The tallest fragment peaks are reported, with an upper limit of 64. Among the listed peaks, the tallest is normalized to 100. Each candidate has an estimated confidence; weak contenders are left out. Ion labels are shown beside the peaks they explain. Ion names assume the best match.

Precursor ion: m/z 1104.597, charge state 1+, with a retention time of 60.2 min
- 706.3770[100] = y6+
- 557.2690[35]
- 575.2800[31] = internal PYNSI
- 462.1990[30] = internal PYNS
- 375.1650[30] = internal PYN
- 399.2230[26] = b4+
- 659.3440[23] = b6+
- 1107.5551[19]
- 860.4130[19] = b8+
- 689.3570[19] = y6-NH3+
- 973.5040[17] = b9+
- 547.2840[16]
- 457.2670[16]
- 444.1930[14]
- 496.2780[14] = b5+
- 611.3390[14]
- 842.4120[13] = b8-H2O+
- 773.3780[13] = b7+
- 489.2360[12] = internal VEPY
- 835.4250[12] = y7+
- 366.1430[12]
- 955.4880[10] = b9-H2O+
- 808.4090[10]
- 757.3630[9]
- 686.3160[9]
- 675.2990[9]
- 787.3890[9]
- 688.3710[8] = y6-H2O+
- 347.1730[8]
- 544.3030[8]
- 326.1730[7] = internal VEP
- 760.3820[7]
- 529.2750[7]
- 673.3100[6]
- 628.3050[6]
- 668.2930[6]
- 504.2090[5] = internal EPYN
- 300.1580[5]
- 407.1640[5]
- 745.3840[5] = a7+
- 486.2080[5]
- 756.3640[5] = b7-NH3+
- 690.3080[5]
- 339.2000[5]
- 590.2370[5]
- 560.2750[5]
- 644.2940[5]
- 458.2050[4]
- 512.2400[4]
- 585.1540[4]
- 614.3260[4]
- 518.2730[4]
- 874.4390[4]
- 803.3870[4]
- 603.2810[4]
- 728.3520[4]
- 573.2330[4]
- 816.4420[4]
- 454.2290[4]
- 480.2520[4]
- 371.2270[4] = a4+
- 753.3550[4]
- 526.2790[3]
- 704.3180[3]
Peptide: AVVEPYNSIL, probability 99%
Monoisotopic mass: 1103.5863 Da | Share of listed intensity explained: 56% | Cleavages seen: 7 of 9 | Order not shown by the fragments: A1-V3

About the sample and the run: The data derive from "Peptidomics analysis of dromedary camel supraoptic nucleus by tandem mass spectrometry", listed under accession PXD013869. The material is from Camelus dromedarius. The sample: run type: fraction series; material: supraoptic nucleus; setting: winter; extract: aqueous 2,5-dihydroxybenzoic acid extract, C18 HPLC fraction. No protease digestion was performed before the peptides were measured. Which instrument? impact HD.